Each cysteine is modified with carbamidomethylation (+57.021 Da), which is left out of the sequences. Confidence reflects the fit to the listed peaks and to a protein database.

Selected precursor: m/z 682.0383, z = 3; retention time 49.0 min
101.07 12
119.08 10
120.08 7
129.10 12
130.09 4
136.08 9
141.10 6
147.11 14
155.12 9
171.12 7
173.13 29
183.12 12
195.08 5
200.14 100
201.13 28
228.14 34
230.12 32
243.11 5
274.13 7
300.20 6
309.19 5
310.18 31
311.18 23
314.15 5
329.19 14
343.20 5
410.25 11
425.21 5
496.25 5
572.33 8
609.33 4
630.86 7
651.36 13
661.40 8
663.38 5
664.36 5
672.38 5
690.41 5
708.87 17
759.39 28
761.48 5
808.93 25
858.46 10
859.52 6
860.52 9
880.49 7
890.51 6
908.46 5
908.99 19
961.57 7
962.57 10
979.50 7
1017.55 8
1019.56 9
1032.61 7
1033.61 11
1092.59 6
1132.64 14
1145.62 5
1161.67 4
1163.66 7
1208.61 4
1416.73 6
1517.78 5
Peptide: NITVVTN(deam)GVQHASLLADYK (prob. 99%)
Precursor error: +14.4 ppm
Matched intensity: 66%
Bonds covered: 14 of 18
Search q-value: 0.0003
From protein: DeoR/GlpR family DNA-binding transcription regulator (RAK27_05925, A0AAW9JUA1)
Protein's organism: Carnobacterium maltaromaticum
Ions assigned: 101.07 Imm-Q, 129.10 y1-H2O, 130.09 y1-NH3, 136.08 Imm-Y, 147.11 y1, 173.13 internal-TV-CO, 183.12 internal-TV-H2O, 200.14 a2, 201.13 internal-TV, 228.14 b2, 300.20 internal-TVV, 310.18 y2, 311.18 b3-H2O, 329.19 b3, 410.25 b4-H2O, 425.21 y3, 496.25 y4, 609.33 y5, 651.36 y12^2, 708.87 y13^2, 759.39 y14^2, 808.93 y15^2, 858.46 y16^2, 880.49 y8, 908.99 y17^2, 1017.55 y9, 1145.62 y10, 1416.73 y13, 1517.78 y14

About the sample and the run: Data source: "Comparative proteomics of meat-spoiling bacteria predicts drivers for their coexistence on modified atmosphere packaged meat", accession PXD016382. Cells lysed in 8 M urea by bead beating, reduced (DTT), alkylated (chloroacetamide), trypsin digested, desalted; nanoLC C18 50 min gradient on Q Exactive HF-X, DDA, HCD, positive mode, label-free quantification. The sample: material: bacterial cells; medium: meat simulation medium; time: exponential growth phase. The protease here was trypsin. Instrument used: Q Exactive HF-X. Fragmentation used: HCD.